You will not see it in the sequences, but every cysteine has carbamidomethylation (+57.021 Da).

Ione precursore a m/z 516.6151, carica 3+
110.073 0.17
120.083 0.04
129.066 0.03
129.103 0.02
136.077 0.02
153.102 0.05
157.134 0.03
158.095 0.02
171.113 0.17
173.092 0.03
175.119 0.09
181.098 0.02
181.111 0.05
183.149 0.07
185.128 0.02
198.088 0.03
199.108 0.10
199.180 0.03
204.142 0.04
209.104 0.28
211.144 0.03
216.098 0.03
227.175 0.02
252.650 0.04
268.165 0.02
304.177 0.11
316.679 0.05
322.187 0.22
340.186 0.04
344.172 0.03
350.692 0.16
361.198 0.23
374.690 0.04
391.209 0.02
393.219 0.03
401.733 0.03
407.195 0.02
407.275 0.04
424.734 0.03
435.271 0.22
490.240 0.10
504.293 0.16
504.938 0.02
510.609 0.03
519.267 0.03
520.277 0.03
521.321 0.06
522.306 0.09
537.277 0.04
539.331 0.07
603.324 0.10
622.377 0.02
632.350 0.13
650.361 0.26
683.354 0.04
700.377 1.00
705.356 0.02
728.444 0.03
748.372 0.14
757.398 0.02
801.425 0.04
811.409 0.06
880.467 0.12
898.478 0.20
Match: HALISQPTPIEWR
Certainty: 99%
Modified residues: none | Precursor error: -1.4 ppm | Bond coverage: 11 of 12 | From protein: Lon protease (lon, A0ABX6ELR3) | Residues: 773-785 | Observed mass: 1546.823 Da
Matched peaks:
  175.119 y1
  361.198 y2
  490.240 y3
  603.324 y4
  700.377 y5
  350.692 y5^2
  801.425 y6
  898.478 y7
  209.104 b2
  322.187 b3
  435.271 b4
  522.306 b5
  650.361 b6
  424.734 b8^2
  158.095 y1-NH3
  344.172 y2-NH3
  683.354 y5-NH3
  880.467 y7-H2O
  304.177 b3-H2O
  504.293 b5-H2O
  252.650 b5-H2O^2
  632.350 b6-H2O
  316.679 b6-H2O^2
  181.111 a2
  407.275 a4
  510.609 precursor-H2O^3
  157.134 int(AL-CO)
  171.113 int(PT-CO)
  181.098 int(PT-H2O)
  183.149 int(PI-CO)
  185.128 int(AL)
  198.088 int(SQ-H2O)
  199.108 int(PT)
  199.180 int(LI-CO)
  211.144 int(PI)
  216.098 int(SQ)
  227.175 int(LI)
  340.186 int(PIE)
  110.073 imm(H)

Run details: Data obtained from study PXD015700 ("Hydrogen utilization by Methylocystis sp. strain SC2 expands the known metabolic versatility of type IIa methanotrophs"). Species sampled: Methylocystis hydrogenophila. Sample conditions: strain: SC2; material: cells. Digestion was done with trypsin. Measured on Q Exactive.